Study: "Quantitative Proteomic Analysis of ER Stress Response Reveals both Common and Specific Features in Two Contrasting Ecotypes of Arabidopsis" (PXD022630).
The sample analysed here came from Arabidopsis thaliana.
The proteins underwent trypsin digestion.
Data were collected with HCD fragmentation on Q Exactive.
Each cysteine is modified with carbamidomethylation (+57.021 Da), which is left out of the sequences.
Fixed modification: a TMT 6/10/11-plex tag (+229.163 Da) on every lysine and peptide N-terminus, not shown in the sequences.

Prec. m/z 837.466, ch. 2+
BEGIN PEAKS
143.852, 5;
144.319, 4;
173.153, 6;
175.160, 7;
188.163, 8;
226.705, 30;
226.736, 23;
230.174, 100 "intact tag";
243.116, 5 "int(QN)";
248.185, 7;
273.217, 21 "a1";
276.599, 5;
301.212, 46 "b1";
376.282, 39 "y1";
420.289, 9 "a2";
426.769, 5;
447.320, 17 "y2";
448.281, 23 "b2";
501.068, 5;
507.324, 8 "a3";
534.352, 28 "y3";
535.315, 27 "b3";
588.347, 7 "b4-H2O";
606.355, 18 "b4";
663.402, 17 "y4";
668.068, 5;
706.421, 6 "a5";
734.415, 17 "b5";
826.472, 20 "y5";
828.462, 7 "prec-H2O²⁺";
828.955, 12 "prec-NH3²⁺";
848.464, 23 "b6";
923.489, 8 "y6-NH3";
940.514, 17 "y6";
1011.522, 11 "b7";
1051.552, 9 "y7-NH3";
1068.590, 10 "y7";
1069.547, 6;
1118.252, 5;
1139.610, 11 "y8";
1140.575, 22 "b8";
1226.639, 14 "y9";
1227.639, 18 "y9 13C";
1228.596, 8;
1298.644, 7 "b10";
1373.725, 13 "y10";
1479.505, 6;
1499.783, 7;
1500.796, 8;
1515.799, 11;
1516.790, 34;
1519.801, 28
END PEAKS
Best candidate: AFSAQNYESAK (very strong)
Mods: only the fixed ones
Chemical formula: C69[13C]8H118N16[15N]2O23
Calculated monoisotopic mass: 1672.8826 Da
Explained intensity: 73%
Backbone bonds with an ion: 10 of 10
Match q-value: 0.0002
Residues whose order the peaks leave open: none